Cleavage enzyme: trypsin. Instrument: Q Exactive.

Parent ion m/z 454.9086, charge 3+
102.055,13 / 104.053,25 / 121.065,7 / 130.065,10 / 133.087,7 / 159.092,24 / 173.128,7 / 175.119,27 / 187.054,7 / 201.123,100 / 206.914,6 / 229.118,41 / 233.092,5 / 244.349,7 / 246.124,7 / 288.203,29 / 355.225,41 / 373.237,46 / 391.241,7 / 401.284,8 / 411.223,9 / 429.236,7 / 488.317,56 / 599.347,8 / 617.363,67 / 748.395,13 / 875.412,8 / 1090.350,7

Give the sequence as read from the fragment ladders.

The precursor m/z of 454.9086 at charge 3+ translates to a neutral mass of 1361.704 Da.

The y ions, taken from the C-terminus, build up from water plus a proton (19.018):
y1 175.119: +156.101 = R
y2 288.203: +113.084 = L/I
y3 401.284: +113.081 = L/I
y4 488.317: +87.033 = S
y5 617.363: +129.046 = E
y6 748.395: +131.032 = M
MH+ exceeds the last y ion by 614.32, corresponding to a gap that this step does not resolve

Take a proton (1.007) as the start and read the b series from the N-terminus:
b2 229.118: +228.111 = a gap consistent with D + L/I, or E + V, or M + P
b4 429.236: +200.118 = a gap consistent with L/I + S, or T + V
b ion 875.412: +446.176 = a gap that this step does not resolve

Across the two ladders, b 429.236 to the complement of y 748.395: 186.09 = W

So far the sequence reads [228.111][200.118]WMESLLR, with masses in place of the unread parts. Each L may be isoleucine.

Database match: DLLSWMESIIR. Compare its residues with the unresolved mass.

228.111: DL, 228.111 by calculation
200.118: LS, 200.116 by calculation
Total: 1361.701 Da calculated, 1361.704 Da from the precursor.

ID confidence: 0.99
What each peak is: 102.055 [imm(E)]; 104.053 [imm(M)]; 159.092 [imm(W)]; 175.119 [y1]; 201.123 [a2]; 229.118 [b2]; 288.203 [y2]; 401.284 [y3]; 411.223 [b4-H2O]; 429.236 [b4]; 488.317 [y4]; 599.347 [y5-H2O]; 617.363 [y5]; 748.395 [y6]; 875.412 [b7]